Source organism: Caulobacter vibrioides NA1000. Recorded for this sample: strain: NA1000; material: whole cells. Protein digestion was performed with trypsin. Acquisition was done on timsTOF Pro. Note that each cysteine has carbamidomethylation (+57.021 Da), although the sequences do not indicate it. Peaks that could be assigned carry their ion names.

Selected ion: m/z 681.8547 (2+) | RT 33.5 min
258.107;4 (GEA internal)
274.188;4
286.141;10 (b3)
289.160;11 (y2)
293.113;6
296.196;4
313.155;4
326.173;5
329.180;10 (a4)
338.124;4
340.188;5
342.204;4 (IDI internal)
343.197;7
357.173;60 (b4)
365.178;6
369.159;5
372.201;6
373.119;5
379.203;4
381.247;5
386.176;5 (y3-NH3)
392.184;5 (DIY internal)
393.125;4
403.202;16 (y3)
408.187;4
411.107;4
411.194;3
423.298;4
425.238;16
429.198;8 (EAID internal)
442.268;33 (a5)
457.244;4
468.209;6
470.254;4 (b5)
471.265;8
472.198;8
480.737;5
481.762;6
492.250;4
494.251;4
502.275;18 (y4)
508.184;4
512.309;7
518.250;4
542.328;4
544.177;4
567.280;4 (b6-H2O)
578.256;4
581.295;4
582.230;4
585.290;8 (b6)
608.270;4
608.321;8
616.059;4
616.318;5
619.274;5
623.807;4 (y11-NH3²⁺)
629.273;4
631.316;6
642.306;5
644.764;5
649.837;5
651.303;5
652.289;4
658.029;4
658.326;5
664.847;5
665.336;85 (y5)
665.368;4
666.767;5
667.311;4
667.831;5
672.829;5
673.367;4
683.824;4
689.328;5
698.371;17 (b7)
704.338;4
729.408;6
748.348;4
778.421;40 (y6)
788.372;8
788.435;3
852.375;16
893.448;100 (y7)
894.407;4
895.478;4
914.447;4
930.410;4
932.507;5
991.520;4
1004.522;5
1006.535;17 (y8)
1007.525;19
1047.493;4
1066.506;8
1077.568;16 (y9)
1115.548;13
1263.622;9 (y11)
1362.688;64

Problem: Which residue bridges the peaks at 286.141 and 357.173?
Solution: Delta = 71.032; match: alanine (A) (residue mass 71.037).

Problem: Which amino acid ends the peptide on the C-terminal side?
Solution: R, arginine.

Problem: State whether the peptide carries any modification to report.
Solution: No modification to report.

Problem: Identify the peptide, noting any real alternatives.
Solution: VGEAIDIYVNNR
How sure: firm

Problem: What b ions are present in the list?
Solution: b3, b4, b5, b6 and b7.